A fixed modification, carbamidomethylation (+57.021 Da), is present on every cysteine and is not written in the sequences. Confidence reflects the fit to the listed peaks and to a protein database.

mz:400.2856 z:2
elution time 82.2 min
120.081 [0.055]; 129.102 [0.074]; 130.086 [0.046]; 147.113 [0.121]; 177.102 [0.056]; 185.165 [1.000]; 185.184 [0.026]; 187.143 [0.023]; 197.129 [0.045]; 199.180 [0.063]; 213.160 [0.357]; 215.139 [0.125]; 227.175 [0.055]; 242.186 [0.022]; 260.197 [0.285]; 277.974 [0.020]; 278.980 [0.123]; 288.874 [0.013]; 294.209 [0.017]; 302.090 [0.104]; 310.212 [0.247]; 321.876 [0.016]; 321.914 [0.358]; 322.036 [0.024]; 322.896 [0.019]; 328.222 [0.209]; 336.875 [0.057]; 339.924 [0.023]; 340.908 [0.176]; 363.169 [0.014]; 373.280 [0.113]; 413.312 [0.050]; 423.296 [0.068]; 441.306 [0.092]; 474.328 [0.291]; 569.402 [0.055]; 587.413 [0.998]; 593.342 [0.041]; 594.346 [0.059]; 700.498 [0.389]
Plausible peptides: {"VLITILK": "50%", "VLLTIIK": "50%"}
The sequence fits with Ile and with Leu.
Marked peaks for the leading candidate: [(129.102, "y1-H2O"), (130.086, "y1-NH3"), (147.113, "y1"), (185.165, "a2"), (187.143, "int IT-CO"), (197.129, "int IT-H2O"), (199.180, "int LI-CO"), (213.160, "b2"), (215.139, "int IT"), (227.175, "int LI"), (242.186, "y2-H2O"), (260.197, "y2"), (294.209, "y5^2"), (310.212, "int LIT-H2O"), (328.222, "int LIT"), (373.280, "y3"), (441.306, "int LITI"), (474.328, "y4"), (569.402, "y5-H2O"), (587.413, "y5"), (700.498, "y6")]

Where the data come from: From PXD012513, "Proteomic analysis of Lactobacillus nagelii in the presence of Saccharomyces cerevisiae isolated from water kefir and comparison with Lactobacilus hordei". Conditions of this sample: organism: Liquorilactobacillus hordei; strain: TMW 1.1822; material: whole culture cells; treatment: none (single culture); time: 10 hour; medium: water kefir medium. Proteolysis was carried out with trypsin. These are HCD spectra acquired on Q Exactive HF.